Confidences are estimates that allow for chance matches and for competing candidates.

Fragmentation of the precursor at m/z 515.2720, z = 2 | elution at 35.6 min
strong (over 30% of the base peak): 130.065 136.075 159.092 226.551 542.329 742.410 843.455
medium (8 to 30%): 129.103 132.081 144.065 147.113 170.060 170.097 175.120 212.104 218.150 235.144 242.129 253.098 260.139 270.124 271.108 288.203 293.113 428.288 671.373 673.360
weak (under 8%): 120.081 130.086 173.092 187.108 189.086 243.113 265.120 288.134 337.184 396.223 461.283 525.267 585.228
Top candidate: WTAEGGPLAK, 99%
Mods: none | Elemental formula: C47H72N12O14 | Monoisotopic mass: 1028.5291 Da | Matched intensity: 50% | Backbone bonds with an ion: 7 of 9 | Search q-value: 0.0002
Explained peaks:
mz,ion
159.092,imm(W)
742.410,y8
843.455,y9
542.329,y6
671.373,y7
129.103,y1-H2O
218.150,y2
260.139,a2
428.288,y4
147.113,y1
270.124,b2-H2O
212.104,internal GGP
173.092,internal TA
130.086,y1-NH3
288.134,b2

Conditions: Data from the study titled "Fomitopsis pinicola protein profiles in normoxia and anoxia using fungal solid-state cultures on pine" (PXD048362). Biological source: Fomitopsis pinicola. Proteins run briefly into SDS-PAGE, excised as a single band, trypsin digested; peptides analysed by LC-MS/MS on an Orbitrap (Q-Exactive HF / Exploris 480). Protein digestion was performed with trypsin. Instrument used: Orbitrap Exploris 480.